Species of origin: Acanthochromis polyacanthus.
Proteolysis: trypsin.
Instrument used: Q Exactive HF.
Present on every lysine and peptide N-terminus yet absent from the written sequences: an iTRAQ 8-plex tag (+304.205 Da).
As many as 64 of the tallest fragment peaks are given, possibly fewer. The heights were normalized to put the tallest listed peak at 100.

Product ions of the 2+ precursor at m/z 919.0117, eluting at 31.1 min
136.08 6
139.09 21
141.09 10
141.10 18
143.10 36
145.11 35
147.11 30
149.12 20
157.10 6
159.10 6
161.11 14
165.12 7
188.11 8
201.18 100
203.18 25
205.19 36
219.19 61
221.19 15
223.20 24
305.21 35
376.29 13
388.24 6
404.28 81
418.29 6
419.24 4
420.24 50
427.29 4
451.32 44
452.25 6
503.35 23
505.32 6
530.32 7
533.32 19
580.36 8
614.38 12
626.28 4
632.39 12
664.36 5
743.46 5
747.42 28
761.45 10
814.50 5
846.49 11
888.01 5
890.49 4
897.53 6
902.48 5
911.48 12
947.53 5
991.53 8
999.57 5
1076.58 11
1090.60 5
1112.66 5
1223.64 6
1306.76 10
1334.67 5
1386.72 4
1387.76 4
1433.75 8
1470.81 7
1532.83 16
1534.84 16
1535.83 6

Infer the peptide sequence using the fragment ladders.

The precursor at m/z 919.0117, charge 2+, has a neutral mass of 1836.009 Da.

y series, reading in from the C-terminus, initial value water plus a proton (19.018):
y1 451.32: +432.30 = K(+304.21)
y2 614.38: +163.06 = Y
y3 761.45: +147.07 = F
y4 890.49: +129.04 = E
y5 991.53: +101.04 = T
y6 1090.60: +99.07 = V
y8 1334.67: +244.07 = a gap that fits D + E, or M(+15.99) + P (order open)
y9 1433.75: +99.08 = V
Gap between the last y ion and the whole peptide (MH+): 403.27 = V with the terminal +304.21

b-ion series, N-terminus onward, starting at 1.007 (a proton):
b1 404.28: +403.27 = V with the terminal +304.21
b2 503.35: +99.07 = V
b3 632.39: +129.04 = E
b4 747.42: +115.03 = D
b5 846.49: +99.07 = V
b6 947.53: +101.04 = T
b7 1076.58: +129.05 = E
b8 1223.64: +147.06 = F
b9 1386.72: +163.08 = Y
From: last b ion; to: whole peptide (MH+ - H2O); difference: 432.29 = K(+304.21)

The peptide comes out as VVEDVTEFYK, calculated mass 1836.013 Da.

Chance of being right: 99%
Peak identities: [(404.28, "b1"), (451.32, "y1"), (305.21, "cleaved tag"), (747.42, "b4"), (503.35, "b2"), (376.29, "a1"), (632.39, "b3"), (614.38, "y2"), (1076.58, "b7"), (846.49, "b5"), (761.45, "y3"), (1433.75, "y9"), (991.53, "y5"), (136.08, "immonium Y"), (1223.64, "b8"), (1090.60, "y6"), (1334.67, "y8"), (947.53, "b6"), (1386.72, "b9"), (890.49, "y4")]